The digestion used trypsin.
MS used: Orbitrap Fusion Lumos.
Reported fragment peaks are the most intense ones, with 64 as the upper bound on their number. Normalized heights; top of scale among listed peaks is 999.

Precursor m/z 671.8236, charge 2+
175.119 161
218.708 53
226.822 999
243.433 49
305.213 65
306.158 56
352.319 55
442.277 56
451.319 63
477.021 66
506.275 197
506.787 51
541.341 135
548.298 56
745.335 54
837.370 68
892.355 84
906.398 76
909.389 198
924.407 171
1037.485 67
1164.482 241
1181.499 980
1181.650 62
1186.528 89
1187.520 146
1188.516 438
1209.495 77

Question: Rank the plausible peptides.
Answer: [TMTpro]-ENC[Carbamidomethyl]ESLMR 99%

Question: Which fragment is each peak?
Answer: 909.39: y7 | 506.28: y4 | 924.41: b5 | 175.12: y1 | 892.36: y7-NH3 | 906.40: b5-H2O | 837.37: b4 | 1037.49: b6 | 305.21: tag ion | 548.30: b2 | 306.16: y2

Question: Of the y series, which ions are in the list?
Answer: y1, y2, y4 and y7.

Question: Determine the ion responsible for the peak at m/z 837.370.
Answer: That peak, m/z 837.370, is b4: the first 4 residues (ENCE), charge 1+.